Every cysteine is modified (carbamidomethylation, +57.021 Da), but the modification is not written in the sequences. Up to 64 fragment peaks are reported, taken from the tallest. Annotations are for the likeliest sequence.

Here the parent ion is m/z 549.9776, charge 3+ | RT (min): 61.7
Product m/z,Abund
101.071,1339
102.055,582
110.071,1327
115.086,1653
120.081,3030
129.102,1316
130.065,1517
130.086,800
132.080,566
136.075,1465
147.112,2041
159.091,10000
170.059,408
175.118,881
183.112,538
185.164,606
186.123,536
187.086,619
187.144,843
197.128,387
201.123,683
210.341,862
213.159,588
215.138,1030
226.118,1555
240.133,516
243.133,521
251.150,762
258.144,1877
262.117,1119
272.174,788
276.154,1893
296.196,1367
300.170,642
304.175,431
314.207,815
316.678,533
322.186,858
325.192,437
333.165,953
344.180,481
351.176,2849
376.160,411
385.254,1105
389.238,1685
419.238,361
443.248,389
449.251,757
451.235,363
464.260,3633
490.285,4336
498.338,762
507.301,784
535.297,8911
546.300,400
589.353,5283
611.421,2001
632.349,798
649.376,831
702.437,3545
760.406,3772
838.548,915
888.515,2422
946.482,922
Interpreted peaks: 147.112 y1, 276.154 y2, 389.238 y3, 490.285 y4, 589.353 y5, 702.437 y6, 888.515 y7, 649.376 y11(2+), 351.176 b3, 464.260 b4, 535.297 b5, 632.349 b6, 316.678 b6(2+), 760.406 b7, 946.482 b8, 129.102 y1-H2O, 130.086 y1-NH3, 258.144 y2-H2O, 333.165 b3-H2O, 186.123 a2, 507.301 a5, 183.112 int. VT-H2O, 185.164 int. LV-CO, 187.144 int. TL-CO, 197.128 int. TL-H2O, 201.123 int. VT, 213.159 int. LV, 215.138 int. TL, 226.118 int. PQ, 243.133 int. LE, 251.150 int. HL, 272.174 int. WL-CO, 296.196 int. LVT-H2O, 300.170 int. WL, 314.207 int. LVT, 322.186 int. HLA, 344.180 int. TLE, 419.238 int. HLAP, 443.248 int. VTLE, 101.071 immonium Q, 102.055 immonium E, 110.071 immonium H, 159.091 immonium W
Candidates, best first:
1) NVHLAPQWLVTLEK, 0.99
Modified residues: none | Calculated mass: 1646.9144 Da | Matched intensity: 79% | Bonds covered: 11 of 13 | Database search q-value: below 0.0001 | From protein: Dynein heavy chain, cytoplasmic (LOC116299720, A0A6P8I8B9) | Precursor neutral mass: 1646.911 Da
Likely co-fragmented peptide: FNNILIPLR, 2+, precursor 550.33. Ions: 175.118 y1, 262.117 b2, 376.160 b3, 385.254 y3, 498.338 y4, 611.421 y5, 838.548 y7

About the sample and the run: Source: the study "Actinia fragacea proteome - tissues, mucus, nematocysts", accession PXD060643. The sample was taken from Actinia fragacea. Sample conditions: material: nematocysts; extract: SDT buffer protein extract, trypsin digest. Protein cleavage by trypsin. The peptides were measured on Q Exactive HF.